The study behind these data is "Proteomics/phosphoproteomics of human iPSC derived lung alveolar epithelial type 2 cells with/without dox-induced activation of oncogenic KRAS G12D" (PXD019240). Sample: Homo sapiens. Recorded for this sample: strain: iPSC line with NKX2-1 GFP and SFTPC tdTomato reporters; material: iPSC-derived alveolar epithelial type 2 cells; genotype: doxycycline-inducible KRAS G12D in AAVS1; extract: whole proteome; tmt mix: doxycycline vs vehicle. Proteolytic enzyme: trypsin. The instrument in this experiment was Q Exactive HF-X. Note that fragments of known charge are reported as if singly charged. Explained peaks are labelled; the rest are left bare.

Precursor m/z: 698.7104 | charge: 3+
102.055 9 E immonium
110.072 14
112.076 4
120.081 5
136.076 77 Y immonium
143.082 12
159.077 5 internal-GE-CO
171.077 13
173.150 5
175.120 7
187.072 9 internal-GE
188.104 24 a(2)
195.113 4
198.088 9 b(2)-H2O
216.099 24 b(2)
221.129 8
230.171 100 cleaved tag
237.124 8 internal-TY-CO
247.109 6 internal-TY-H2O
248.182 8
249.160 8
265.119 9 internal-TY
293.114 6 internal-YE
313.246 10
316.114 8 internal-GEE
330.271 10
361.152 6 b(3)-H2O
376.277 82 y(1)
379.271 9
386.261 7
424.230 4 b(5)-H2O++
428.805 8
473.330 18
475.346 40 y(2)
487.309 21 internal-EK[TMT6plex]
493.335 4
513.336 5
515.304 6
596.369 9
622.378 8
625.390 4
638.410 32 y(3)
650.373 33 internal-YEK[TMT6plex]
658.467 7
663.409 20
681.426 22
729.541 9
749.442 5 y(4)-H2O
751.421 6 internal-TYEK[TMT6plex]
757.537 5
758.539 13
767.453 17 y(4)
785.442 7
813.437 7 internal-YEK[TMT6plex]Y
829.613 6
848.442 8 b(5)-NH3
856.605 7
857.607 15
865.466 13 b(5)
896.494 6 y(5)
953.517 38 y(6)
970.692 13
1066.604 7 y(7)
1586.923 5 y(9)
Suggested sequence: NTYEK[TMT6plex]YLGEEYVK[TMT6plex]
Match probability: 99%
PTMs: a TMT 6/10/11-plex tag on K5 and a TMT 6/10/11-plex tag on K13 | Calculated monoisotopic mass: 2093.1087 Da | Precursor mass error: +0.3 ppm | Backbone bonds with an ion: 10 of 12 | Measured neutral mass: 2093.109 Da | Stretches of unproven order: N1-T2, Y3-E4